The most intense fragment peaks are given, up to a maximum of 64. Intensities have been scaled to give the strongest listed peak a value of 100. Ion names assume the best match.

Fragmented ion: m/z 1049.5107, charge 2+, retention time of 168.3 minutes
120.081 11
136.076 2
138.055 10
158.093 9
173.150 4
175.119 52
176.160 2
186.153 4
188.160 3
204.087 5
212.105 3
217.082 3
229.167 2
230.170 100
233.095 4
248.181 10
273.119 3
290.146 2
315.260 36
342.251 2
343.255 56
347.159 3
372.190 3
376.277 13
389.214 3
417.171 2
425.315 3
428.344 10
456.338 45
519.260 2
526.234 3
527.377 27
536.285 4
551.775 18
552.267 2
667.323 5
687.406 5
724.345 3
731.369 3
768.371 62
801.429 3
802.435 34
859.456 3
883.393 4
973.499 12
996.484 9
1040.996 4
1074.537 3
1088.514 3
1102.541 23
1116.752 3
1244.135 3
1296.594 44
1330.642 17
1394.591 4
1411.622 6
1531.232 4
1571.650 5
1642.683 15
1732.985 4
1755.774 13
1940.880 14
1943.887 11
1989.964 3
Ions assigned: 175.119 (y1 +R) | 290.146 (y2 +D) | 389.214 (y3 +V) | 536.285 (y4 +F) | 667.323 (y5 +M) | 768.371 (y6 +T) | 883.393 (y7 +D) | 996.484 (y8 +I) | 1296.594 (y11 +GNE) | 1411.622 (y12 +D) | 1571.650 (y13 +C[+57.0215]) | 1642.683 (y14 +A) | 1755.774 (y15 +L) | 343.255 (b1 +[+229.1629]-L) | 456.338 (b2 +L) | 527.377 (b3 +A) | 687.406 (b4 +C[+57.0215]) | 802.435 (b5 +D) | 859.456 (b6 +G) | 973.499 (b7 +N) | 1102.541 (b8 +E) | 1330.642 (b10 +ID) | 158.093 (y1-NH3) | 273.119 (y2-NH3) | 372.190 (y3-NH3) | 519.260 (y4-NH3) | 1394.591 (y12-NH3) | 315.260 (a1) | 428.344 (a2) | 1040.996 (parent-NH3(2+)) | 217.082 (int(DT)) | 233.095 (int(TM)) | 120.081 (immonium F) | 230.170 (intact tag)
ID: [+229.1629]-LLAC[+57.0215]DGNEIDTMFVDR [secure, 99%]
PTMs: a TMT 6/10/11-plex tag on the N-terminus and carbamidomethylation on C4; Formula: C86[13C]4H145N22[15N]O30S2; Calculated monoisotopic mass: 2097.0074 Da; Share of listed intensity explained: 81%; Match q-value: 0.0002; Taxon: Homo sapiens

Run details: This one is from Homo sapiens. Sample details: material: lung tissue; clinical group: never-smoker lung adenocarcinoma without EGFR or ALK alteration; extract: tryptic peptides, high-pH reversed-phase fraction, global proteome; fraction: 10. The protein sample was treated with trypsin for digestion. The measurements used Q Exactive as the mass spectrometer and HCD for fragmentation.